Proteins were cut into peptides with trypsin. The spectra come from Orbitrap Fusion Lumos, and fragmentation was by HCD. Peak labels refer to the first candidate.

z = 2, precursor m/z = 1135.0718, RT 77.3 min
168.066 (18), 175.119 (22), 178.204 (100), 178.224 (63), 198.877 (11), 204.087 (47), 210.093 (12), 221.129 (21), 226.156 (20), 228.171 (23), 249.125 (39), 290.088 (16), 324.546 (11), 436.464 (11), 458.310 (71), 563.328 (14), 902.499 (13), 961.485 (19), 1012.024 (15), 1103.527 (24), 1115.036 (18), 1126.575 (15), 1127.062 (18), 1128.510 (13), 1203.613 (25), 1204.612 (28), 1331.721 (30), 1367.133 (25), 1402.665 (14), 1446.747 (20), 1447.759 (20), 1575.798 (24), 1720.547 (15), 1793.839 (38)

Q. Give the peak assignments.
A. y1 = 175.119, y4 = 458.310, y11 = 1203.613, y12 = 1331.721, y13 = 1446.747, y14 = 1575.798, y16 = 1793.839, y17²⁺ = 961.485, b2 = 249.125, b5 = 563.328, a2 = 221.129, precursor-NH3²⁺ = 1126.575, y11 M+1 = 1204.612, y13 M+1 = 1447.759

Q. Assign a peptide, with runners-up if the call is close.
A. TFVKSMEDKGMTNINDGLLR [0.99]

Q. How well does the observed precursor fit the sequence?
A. The calculated m/z is 1135.0694, so the error is +2.1 ppm.

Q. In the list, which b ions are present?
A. b2 and b5.